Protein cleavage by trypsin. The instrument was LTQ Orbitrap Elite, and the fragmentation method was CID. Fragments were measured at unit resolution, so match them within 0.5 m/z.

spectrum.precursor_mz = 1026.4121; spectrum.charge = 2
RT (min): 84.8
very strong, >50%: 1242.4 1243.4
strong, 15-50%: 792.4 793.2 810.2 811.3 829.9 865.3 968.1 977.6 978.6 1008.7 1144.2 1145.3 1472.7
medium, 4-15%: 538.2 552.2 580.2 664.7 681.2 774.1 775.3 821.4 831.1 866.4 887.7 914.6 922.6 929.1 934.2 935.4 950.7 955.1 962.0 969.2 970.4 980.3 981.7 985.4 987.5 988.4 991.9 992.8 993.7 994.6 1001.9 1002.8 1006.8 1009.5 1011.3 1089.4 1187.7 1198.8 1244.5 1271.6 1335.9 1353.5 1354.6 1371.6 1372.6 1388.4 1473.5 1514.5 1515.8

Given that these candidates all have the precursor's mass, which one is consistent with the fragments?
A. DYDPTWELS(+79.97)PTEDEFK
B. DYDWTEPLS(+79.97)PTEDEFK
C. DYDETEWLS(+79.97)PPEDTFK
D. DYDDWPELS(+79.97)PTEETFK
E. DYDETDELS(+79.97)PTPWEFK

Answer: B
Count the b and y ions that match: 8 for A, 14 for B, 3 for C, 4 for D and 4 for E.

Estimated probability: 0.99
Identified fragments: 538.2 is y4, 552.2 is a4, 580.2 is b4, 681.2 is b5, 810.2 is b6, 811.3 is b6 iso1, 829.9 is y13 2+, 865.3 is y7, 866.4 is y7 iso1, 977.6 is p-H3PO4 2+, 1089.4 is b9-H3PO4, 1242.4 is y10, 1243.4 is y10 iso1, 1353.5 is y11-H2O, 1371.6 is y11, 1472.7 is y12, 1473.5 is y12 iso1, 1514.5 is b12